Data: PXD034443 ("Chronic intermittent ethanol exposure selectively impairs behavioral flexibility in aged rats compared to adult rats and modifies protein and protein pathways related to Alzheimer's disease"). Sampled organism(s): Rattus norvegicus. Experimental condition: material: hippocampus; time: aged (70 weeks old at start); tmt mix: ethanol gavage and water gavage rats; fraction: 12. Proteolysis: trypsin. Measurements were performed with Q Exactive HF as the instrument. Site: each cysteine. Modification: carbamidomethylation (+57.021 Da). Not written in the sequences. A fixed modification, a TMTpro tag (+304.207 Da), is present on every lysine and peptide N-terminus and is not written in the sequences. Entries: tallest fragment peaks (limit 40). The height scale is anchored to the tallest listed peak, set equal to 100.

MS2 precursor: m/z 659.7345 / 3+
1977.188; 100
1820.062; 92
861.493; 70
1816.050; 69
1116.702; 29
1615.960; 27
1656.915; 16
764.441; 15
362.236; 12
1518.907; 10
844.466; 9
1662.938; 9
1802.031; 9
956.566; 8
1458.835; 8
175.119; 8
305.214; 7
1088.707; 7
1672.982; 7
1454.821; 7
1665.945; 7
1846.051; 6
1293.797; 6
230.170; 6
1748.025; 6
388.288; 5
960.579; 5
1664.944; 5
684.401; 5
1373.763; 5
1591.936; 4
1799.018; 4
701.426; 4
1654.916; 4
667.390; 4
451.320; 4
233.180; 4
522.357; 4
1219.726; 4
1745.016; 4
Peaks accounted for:
ion	m/z
y1+	175.119
cleaved tag	305.214
b1+	362.236
y7+	667.390
b4+	684.401
y8+	764.441
y9-NH3+	844.466
y9+	861.493
a5+	1088.707
b5+	1116.702
y10+	1293.797
y12+	1518.907
y13+	1615.960
precursor+	1977.188
Proposed sequence: GPPQKPPGPAGPIR (0.99)
Mods: only the fixed ones
Monoisotopic mass: 1976.1817 Da
Precursor error: +0.0 ppm
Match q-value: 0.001
Protein: Synapsin-1 (Syn1, P09951)
Taxon: Rattus norvegicus
Neutral mass: 1976.182 Da
Specificity: one end was not made by the enzyme